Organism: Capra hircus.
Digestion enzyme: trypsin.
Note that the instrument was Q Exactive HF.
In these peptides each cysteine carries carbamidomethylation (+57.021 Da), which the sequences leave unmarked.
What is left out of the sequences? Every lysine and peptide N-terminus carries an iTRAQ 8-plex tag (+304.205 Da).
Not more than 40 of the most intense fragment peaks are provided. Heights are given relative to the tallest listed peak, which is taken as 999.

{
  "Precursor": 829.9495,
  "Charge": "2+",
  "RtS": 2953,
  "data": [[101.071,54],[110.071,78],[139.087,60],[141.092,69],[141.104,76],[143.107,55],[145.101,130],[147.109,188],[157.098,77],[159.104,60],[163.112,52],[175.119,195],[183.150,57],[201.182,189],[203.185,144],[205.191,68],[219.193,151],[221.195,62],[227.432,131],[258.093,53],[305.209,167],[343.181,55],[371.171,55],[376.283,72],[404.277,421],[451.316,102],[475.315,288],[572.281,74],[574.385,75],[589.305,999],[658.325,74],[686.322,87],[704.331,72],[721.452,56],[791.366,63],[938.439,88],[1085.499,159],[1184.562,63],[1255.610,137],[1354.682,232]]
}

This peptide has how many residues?
13 residues long.

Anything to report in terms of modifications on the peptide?
Yes. Modification entry: deamidation on N7.

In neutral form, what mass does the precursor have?
Applying (m/z − 1.00728) × 2 yields 1657.884 Da.

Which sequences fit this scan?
{"VAVFFSN(deam)GQAASR": "probable, 90%"}

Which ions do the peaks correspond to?
imm(Q)	101.071
y1	175.119
a1	376.283
b1	404.277
b2	475.315
y6-NH3	572.281
b3	574.385
y6	589.305
y7-H2O	686.322
y7	704.331
b4	721.452
y8	791.366
y9	938.439
y10	1085.499
y11	1184.562
y12	1255.610

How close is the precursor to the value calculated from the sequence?
The computed m/z is 829.9438; the error is therefore +6.9 ppm.

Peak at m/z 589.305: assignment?
mz=589.305; ion=y6; description=the last 6 residues (GQAASR), charge 1+

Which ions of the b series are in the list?
b1, b2, b3 and b4.

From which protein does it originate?
Collagen alpha-5(VI) chain (COL6A5, A0A452E5V7), residues 1904 to 1916.